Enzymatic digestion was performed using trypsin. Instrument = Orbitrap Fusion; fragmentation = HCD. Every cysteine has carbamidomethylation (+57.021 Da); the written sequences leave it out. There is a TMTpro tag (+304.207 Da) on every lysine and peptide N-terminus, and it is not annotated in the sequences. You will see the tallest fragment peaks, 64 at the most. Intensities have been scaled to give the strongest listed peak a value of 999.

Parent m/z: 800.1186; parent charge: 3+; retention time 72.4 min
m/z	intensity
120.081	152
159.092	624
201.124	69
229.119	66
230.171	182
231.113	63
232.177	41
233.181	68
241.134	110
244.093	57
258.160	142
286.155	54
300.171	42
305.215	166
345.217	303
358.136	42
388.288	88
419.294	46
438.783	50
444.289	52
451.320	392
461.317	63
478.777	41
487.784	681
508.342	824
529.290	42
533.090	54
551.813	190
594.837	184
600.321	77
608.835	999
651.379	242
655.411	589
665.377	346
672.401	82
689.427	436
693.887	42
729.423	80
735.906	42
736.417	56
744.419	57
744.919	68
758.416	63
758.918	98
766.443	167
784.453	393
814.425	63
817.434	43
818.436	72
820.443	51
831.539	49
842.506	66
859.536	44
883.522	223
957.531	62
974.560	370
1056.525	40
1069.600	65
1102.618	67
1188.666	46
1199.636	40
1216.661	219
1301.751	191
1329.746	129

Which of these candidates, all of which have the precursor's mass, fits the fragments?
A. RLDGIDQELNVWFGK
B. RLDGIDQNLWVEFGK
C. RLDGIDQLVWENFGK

The answer is B. Totals of matched b and y ions: 11 for A, 19 for B and 11 for C.

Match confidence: 99%
Annotation:
608.835 → b8²⁺
508.342 → y2
487.784 → b6²⁺
159.092 → imm W
655.411 → y3
689.427 → b3
784.453 → y4
451.320 → y1
974.560 → b6
665.377 → b9²⁺
345.217 → b3²⁺
883.522 → y5
1216.661 → b8
1301.751 → a9
551.813 → b7²⁺
766.443 → y4-H2O
305.215 → whole tag
120.081 → imm F
258.160 → WV-CO internal
1329.746 → b9
758.918 → b10²⁺ iso1
672.401 → b3-NH3
729.423 → b4-NH3
600.321 → b8-NH3²⁺
818.436 → y11-NH3²⁺
201.124 → LD-CO internal
1102.618 → b7
842.506 → b5-NH3
229.119 → LD internal
1069.600 → y6
758.416 → b10²⁺
461.317 → b1
957.531 → b6-NH3
244.093 → DQ internal
286.155 → WV internal
831.539 → a5
1188.666 → a8
859.536 → b5
358.136 → DQN internal
300.171 → LW internal
478.777 → b6-H2O²⁺
1199.636 → b8-NH3